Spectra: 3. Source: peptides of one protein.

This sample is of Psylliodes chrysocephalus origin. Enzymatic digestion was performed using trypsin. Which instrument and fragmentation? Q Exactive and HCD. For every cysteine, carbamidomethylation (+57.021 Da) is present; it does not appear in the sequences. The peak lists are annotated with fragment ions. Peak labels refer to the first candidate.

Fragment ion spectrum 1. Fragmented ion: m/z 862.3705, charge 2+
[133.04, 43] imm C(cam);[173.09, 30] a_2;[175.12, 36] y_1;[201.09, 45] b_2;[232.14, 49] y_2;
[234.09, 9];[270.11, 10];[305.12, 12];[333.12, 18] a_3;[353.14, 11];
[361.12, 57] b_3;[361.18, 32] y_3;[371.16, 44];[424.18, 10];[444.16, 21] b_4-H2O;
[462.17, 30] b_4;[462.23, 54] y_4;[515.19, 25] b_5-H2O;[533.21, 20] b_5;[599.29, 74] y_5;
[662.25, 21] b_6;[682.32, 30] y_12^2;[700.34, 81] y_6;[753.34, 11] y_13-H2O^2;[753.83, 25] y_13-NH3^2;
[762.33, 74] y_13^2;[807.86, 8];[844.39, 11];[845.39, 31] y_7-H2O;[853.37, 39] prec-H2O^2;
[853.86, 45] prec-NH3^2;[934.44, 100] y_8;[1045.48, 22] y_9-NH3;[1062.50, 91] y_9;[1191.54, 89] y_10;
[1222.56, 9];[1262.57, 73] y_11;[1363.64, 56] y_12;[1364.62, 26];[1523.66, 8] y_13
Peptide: AECTAEQAYTHTEGR, confident, 99%

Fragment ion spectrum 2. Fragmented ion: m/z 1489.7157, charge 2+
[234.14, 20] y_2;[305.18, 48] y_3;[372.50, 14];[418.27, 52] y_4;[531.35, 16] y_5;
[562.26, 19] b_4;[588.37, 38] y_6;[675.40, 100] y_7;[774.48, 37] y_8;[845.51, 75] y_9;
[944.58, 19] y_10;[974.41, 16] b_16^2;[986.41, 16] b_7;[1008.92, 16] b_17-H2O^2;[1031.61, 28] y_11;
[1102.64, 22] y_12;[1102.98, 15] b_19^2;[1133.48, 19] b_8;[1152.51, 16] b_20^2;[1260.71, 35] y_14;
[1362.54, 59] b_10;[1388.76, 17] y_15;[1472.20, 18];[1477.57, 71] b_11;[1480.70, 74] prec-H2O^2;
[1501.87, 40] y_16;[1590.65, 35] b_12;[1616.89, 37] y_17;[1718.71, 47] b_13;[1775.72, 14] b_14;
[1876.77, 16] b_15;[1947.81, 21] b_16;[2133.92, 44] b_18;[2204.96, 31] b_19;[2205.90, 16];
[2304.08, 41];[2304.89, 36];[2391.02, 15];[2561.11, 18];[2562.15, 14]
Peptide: FREEYCTFNDDIQGTASVAVSGLLASK, confident, 99%

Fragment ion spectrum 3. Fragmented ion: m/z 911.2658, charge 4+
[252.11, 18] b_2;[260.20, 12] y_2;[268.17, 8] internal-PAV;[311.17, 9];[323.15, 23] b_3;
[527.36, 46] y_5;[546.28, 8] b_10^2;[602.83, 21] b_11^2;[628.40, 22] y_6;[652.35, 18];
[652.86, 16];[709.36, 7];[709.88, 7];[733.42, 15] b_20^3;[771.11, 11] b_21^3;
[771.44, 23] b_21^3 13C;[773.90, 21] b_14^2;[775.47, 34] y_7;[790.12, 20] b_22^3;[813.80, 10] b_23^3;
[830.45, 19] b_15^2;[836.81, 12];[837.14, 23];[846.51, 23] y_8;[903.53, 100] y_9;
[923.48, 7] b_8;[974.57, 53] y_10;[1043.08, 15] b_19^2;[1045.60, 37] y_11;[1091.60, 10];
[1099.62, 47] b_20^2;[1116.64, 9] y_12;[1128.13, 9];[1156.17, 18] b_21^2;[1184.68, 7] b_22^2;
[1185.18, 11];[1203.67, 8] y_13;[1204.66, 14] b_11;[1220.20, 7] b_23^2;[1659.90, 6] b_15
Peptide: NHAPIKDFPAIVNEIKPSILIGASAAAGAFTPAVLK, confident, 99%

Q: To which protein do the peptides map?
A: Malic enzyme (PSYICH_LOCUS2611, A0A9P0CCI7).

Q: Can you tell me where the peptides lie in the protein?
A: FREEYCTFNDDIQGTASVAVSGLLASK (294-320), NHAPIKDFPAIVNEIKPSILIGASAAAGAFTPAVLK (394-429), AECTAEQAYTHTEGR (450-464).

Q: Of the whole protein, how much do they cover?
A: The protein has 613 residues and they cover 78 of them (13%).